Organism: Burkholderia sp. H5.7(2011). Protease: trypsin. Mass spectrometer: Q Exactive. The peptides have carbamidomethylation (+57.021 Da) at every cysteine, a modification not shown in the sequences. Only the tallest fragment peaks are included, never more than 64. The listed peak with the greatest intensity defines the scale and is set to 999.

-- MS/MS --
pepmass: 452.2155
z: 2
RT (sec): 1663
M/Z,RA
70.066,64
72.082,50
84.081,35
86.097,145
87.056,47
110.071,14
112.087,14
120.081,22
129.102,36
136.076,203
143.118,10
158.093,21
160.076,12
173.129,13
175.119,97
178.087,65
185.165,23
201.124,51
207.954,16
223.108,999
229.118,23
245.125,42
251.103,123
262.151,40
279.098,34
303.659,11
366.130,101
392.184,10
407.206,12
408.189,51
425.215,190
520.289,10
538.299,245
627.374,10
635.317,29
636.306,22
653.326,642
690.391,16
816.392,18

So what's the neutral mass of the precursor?
Evaluating 2 × (m/z − 1.00728) gives 902.416 Da.

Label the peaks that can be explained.
175.119 is y1; 262.151 is y2; 425.215 is y3; 538.299 is y4; 653.326 is y5; 816.392 is y6; 251.103 is b2; 366.130 is b3; 158.093 is y1-NH3; 245.125 is y2-NH3; 407.206 is y3-H2O; 408.189 is y3-NH3; 520.289 is y4-H2O; 635.317 is y5-H2O; 223.108 is a2; 201.124 is internal DI-CO; 229.118 is internal DI; 279.098 is internal YD; 392.184 is internal YDI; 86.097 is immonium L/I; 112.087 is immonium R-NH3; 136.076 is immonium Y

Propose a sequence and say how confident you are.
SYDIYSR - 0.99

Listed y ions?
y1, y2, y3, y4, y5 and y6.